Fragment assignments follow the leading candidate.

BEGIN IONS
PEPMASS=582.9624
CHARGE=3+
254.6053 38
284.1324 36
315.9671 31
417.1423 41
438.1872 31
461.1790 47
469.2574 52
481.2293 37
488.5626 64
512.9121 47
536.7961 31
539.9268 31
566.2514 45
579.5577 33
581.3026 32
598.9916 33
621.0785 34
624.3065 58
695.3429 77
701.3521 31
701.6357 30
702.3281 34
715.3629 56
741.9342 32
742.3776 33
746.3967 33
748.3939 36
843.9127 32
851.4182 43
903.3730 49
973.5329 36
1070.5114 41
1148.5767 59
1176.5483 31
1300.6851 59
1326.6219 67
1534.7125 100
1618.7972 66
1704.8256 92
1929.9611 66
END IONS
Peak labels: 284.1324 = y2, 488.5626 = y11 3+, 1300.6851 = b11, 1326.6219 = y10, 1534.7125 = y12
Possible peptides:
- LVAHVSWELQHYHQ (0.15)
- ERTEASSRERPC[+57.0215]LR (0.10)
Different peptides fit this precursor.
Neutral mass: 1745.865 Da

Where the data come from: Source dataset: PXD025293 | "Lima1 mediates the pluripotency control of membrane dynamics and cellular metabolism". Organism(s): Mus musculus. Sample conditions: treatment: proximity-dependent biotinylation of Lima1 interactors; extract: anti-biotin antibody enrichment of biotinylated peptides. Digestion enzyme: trypsin. MS instrument: timsTOF Pro. Multiply charged fragments may be listed at their singly charged m/z, since the data were charge-deconvoluted.